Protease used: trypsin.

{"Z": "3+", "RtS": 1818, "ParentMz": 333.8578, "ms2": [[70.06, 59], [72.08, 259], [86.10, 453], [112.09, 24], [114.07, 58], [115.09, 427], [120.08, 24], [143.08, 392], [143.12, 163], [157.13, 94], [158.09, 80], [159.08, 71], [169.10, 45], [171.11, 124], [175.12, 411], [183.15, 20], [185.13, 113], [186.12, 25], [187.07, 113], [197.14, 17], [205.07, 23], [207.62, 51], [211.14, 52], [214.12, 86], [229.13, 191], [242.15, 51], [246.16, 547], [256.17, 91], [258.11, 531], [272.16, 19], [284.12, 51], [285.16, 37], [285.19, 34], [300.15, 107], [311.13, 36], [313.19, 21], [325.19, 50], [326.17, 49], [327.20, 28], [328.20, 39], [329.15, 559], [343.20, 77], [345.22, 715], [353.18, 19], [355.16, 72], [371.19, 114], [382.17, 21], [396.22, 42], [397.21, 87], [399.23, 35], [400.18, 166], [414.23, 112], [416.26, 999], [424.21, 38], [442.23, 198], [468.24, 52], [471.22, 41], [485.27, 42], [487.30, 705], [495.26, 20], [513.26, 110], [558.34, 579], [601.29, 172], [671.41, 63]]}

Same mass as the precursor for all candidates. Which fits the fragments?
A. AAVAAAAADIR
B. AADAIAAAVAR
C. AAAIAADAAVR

The answer is B, AADAIAAAVAR. Per candidate, the matched b and y ions number 4 for A, 12 for B and 6 for C.

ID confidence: 0.99
Identified fragments:
416.26 y4
345.22 y3
487.30 y5
558.34 y6
329.15 b4
246.16 y2
258.11 b3
86.10 imm. L/I
115.09 a2
175.12 y1
143.08 b2
72.08 imm. V
442.23 b5
229.13 y2-NH3
143.12 internal AV-CO
171.11 internal AV
371.19 internal ADAI
187.07 internal AD
185.13 internal AI
414.23 a5
513.26 b6
300.15 internal DAI
157.13 internal AI-CO
256.17 internal AIA
214.12 internal AAA
158.09 y1-NH3
159.08 internal AD-CO
671.41 y7
242.15 internal AAV
485.27 a6
328.20 y3-NH3
424.21 b5-H2O
311.13 b4-H2O
399.23 y4-NH3
327.20 internal AIAA
112.09 imm. R-NH3
313.19 internal AAAV
495.26 b6-H2O